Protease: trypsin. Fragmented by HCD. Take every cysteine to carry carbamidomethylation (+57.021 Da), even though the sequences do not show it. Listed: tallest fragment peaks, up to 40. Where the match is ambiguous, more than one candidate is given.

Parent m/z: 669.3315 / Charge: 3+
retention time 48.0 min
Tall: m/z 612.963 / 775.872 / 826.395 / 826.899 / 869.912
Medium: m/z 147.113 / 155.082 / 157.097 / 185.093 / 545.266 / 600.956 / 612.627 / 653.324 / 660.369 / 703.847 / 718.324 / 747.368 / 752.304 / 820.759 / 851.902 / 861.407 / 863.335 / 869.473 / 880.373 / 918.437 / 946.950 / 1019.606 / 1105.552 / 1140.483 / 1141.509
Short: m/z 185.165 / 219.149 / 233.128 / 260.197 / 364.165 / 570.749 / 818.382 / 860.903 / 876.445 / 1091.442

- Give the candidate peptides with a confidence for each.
  LGPSTGSTAETQCRNWLK
P(correct): 0.99
Other contenders: none close

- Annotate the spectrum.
  147.113: y1 | 155.082: internal-GP | 157.097: internal-PS-28 | 185.093: internal-PS | 260.197: y2 | 612.627: y16^3+ | 612.963: y16^3+ 13C | 653.324: y10^2+ | 703.847: y11^2+ | 747.368: y12^2+ | 775.872: y13^2+ | 826.395: y14^2+ | 826.899: y14^2+ 13C | 860.903: y15-18^2+ | 861.407: y15-17^2+ | 869.912: y15^2+ | 876.445: y6 | 918.437: y16^2+ | 946.950: y17^2+ | 1105.552: y8
Probable second peptide in the scan: KIELQEQPYQCDICGK (3+, m/z 670.32): 364.165: y3 | 752.304: y6 | 869.473: b7 | 1140.483: y9